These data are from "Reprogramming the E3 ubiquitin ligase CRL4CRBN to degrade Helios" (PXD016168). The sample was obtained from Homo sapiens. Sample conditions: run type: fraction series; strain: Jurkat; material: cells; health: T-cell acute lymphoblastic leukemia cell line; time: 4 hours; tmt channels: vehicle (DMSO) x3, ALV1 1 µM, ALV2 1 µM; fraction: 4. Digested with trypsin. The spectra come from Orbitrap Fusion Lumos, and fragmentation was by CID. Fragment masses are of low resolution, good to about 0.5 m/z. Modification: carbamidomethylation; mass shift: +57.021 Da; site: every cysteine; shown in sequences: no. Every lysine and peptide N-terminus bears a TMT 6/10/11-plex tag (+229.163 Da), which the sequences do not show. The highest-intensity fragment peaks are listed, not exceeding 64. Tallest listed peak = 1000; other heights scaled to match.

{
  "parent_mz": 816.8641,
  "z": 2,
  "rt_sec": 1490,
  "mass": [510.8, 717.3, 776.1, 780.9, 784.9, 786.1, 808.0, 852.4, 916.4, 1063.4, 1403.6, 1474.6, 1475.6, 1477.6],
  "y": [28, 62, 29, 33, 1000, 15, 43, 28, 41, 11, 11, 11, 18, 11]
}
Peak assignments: 916.4 (y7), 717.3 (b4), 1063.4 (b7), 808.0 (prec-H2O++)
Suggested sequence: ENEDSCVTFM[Oxidation]R (0.60)
Observed mass: 1631.714 Da